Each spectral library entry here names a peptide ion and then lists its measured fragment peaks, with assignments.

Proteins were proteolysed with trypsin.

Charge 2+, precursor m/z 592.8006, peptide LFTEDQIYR
120.081 100 F immonium
127.087 9
129.102 11
130.086 2
136.076 48 Y immonium
143.118 3
147.044 8
147.112 2
157.108 3 y1-H2O
158.092 6 y1-NH3
159.112 3
171.113 4
172.107 3
175.087 3
175.119 49 y1
176.107 3
183.112 3
185.091 2
188.070 3
199.107 2
199.180 21
201.123 2
203.102 7
213.087 4
215.137 2
216.098 3 DQ-CO internal
221.092 7
221.128 5 FT-CO internal
226.119 3
227.175 10
228.134 11
229.134 2
231.095 6
233.092 2
233.165 62 a2
244.092 5 DQ internal
249.123 5 FT internal
249.160 4
251.067 2
261.159 15 b2
278.114 3
283.140 4
286.150 4
288.202 4
289.161 2
294.659 7
303.177 11
319.172 5
321.155 7 y2-NH3
338.182 13 y2
344.197 3 b3-H2O
346.125 3 TED internal
355.070 3
360.199 3
373.132 3 EDQ internal
373.184 3
390.209 13
396.225 2
443.295 2
447.229 4
448.214 7
451.266 6 y3
453.184 3
458.767 3
474.183 5 TEDQ internal
491.256 13
524.258 2
527.254 4 y8-H2O^2
537.726 2
538.219 5
542.266 6
544.285 4
547.286 10
556.354 3
561.312 3 y4-H2O
562.297 4 y4-NH3
570.309 3
571.283 5
579.324 29 y4
587.272 2
588.310 32
659.346 2
660.367 15
694.350 26 y5
716.366 8
770.406 3
771.396 4
788.425 15
805.383 2 y6-H2O
823.392 21 y6
880.415 4
906.424 2 y7-H2O
907.425 3
916.526 5
924.441 68 y7
934.426 9
942.501 7
959.527 3
1053.500 5 y8-H2O
1071.509 13 y8
Probability: 99%

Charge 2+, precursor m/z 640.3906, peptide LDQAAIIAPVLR
131.070 17
133.053 8
133.061 91
133.086 19
136.076 16
157.133 15
159.077 9
175.086 11
175.119 33 y1
177.112 9
187.072 19
200.103 13 QA internal
201.123 9 a2
204.097 18
214.120 14
229.118 9 b2
244.092 15 DQ internal
246.144 11
251.067 14
256.165 17 AAI internal
262.536 7
271.141 10 QAA internal
298.213 8 AII internal
310.213 14 PVL internal
315.131 18 DQA internal
339.201 15
343.125 10
357.177 28 b3
367.199 11
386.167 22 DQAA internal
467.294 8 y4-NH3
484.325 37 y4
491.632 8
499.251 16 b5
517.331 12
555.362 60 y5
597.221 11
612.333 10 b6
668.445 100 y6
781.528 61 y7
852.565 82 y8
923.608 41 y9
1065.468 10
Probability: 99%

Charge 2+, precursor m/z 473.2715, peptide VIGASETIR
120.081 1
127.087 2
129.066 2 GA internal
129.102 3
130.087 2
131.082 6 AS-CO internal
136.076 6
141.066 1 AS-H2O internal
155.082 2
156.114 1
157.134 8
158.093 3 y1-NH3
159.077 6 AS internal
171.077 1
171.113 3 IG internal
173.092 2
173.129 2
175.119 22 y1
183.149 5
185.129 3
185.165 66 a2
187.144 3 TI-CO internal
193.098 3
195.088 1
197.129 2 TI-H2O internal
198.088 1 GAS-H2O internal
199.071 1 SE-H2O internal
199.181 2
201.087 2
201.124 1
211.144 1
213.160 9 b2
215.122 1
215.139 5 TI internal
216.099 4 GAS internal
217.082 1 SE internal
242.150 2 IGA internal
243.133 1
246.157 1
255.146 1
270.180 4 b3
271.177 3 y2-NH3
272.172 5
288.203 2 y2
289.159 1
300.127 2
310.115 1
316.904 3
317.057 2
317.154 1
327.130 1
372.226 2 y3-NH3
382.829 1
384.152 1
389.252 6 y3
409.234 2
412.230 1
412.842 4
428.178 3
430.241 3
431.237 3
446.187 1
485.248 1
518.291 2 y4
541.264 2
543.325 1
546.289 2
559.272 1
588.302 2 y5-NH3
594.297 4
605.326 9 y5
620.265 1
644.336 2
645.333 2
658.376 1
659.369 3
676.365 6 y6
689.363 3
698.351 2
700.365 4
715.374 4 y7-H2O
716.364 3 y7-NH3
719.338 1
731.358 2
733.384 100 y7
764.361 1
775.410 1
785.431 1
786.422 1
846.466 8 y8
860.426 1
Probability: 99%

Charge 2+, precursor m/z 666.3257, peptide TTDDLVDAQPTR
120.081 3
129.102 5
130.050 3
130.066 8
130.087 45
135.714 3
136.076 14
141.066 7
157.097 21
158.092 3 y1-NH3
159.077 7
159.091 3
166.269 3
174.055 3
175.107 47 a2
175.120 13 y1
185.092 23 b2-H2O
186.087 4
201.124 8 DL-CO internal
203.103 34 b2
215.139 4
217.082 10 TD internal
225.042 3
226.120 3 QP internal
229.119 9 DL internal
231.061 8 DD internal
256.092 6
285.012 5
300.121 14 b3-H2O
314.100 4 TDD-H2O internal
318.129 7 b3
332.108 18 TDD internal
338.182 4
344.146 12 DDL internal
355.072 4
356.192 26 y3-NH3
359.029 17
371.120 6
373.219 45 y3
387.151 4
396.189 4
415.146 12 b4-H2O
433.156 28 b4
445.195 7 TDDL internal
496.202 4
500.231 6
501.279 11 y4
510.216 5
518.250 10
528.230 9 b5-H2O
532.231 4
546.244 6 b5
560.276 15
572.316 88 y5
628.303 4
641.273 4
659.347 9
687.341 100 y6
786.411 80 y7
899.492 33 y8
1014.520 27 y9
1129.549 55 y10
Probability: 99%